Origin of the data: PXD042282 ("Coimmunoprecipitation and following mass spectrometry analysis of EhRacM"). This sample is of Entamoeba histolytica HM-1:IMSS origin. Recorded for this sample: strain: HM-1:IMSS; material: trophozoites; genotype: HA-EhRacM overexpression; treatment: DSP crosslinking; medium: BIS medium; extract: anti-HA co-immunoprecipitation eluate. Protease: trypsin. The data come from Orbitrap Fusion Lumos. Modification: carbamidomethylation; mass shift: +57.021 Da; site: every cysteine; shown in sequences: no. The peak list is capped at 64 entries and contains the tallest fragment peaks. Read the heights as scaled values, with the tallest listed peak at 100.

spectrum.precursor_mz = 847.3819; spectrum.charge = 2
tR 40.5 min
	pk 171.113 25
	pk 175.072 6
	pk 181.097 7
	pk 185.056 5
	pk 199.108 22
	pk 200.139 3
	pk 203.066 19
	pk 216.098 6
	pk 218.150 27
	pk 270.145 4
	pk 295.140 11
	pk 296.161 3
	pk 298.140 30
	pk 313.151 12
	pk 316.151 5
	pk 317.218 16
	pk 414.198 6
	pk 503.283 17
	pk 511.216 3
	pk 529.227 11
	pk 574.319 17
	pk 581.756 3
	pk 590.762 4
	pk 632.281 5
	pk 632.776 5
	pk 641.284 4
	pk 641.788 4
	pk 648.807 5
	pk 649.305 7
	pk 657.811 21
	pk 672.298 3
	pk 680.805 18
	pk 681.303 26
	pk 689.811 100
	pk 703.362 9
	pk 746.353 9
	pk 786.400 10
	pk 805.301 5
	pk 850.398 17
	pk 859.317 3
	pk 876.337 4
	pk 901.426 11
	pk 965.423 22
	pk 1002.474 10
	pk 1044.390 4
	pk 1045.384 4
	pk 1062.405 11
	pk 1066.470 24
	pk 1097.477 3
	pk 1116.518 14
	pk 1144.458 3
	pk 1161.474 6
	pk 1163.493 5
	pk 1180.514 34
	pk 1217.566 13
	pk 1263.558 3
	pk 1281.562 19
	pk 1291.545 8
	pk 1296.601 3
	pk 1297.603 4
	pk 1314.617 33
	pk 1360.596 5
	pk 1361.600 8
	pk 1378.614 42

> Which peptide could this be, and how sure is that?
* DSLPTNTDM(ox)EAGEVAK (0.99)

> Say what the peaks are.
int VA (171.113) | a2+ (175.072) | int PT-H2O (181.097) | b2-H2O+ (185.056) | int PT (199.108) | y2-H2O+ (200.139) | b2+ (203.066) | int TN (216.098) | y2+ (218.150) | int PTN-H2O (295.140) | b3-H2O+ (298.140) | int PTN (313.151) | b3+ (316.151) | y3+ (317.218) | int PTNT (414.198) | y5+ (503.283) | int PTNTD (529.227) | y6+ (574.319) | y11-H2O++ (581.756) | y11++ (590.762) | y12-H2O++ (632.281) | y12-NH3++ (632.776) | y12++ (641.284) | y12++ 13C (641.788) | y13-CH4SO++ (657.811) | y13-H2O++ (680.805) | y13-NH3++ (681.303) | y13++ (689.811) | y7+ (703.362) | y14++ (746.353) | y8-CH4SO+ (786.400) | y8+ (850.398) | y9-CH4SO+ (901.426) | y9+ (965.423) | y10-CH4SO+ (1002.474) | y10+ (1066.470) | y11-CH4SO+ (1116.518) | y11-NH3+ (1163.493) | y11+ (1180.514) | y12-CH4SO+ (1217.566) | y12-H2O+ (1263.558) | y12+ (1281.562) | y13-CH4SO+ (1314.617) | y13-H2O+ (1360.596) | y13-NH3+ (1361.600) | y13+ (1378.614)

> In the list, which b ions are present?
b2 and b3.

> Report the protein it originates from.
PH domain-containing protein (EHI_040420, C4M2H1), residues 235 to 250.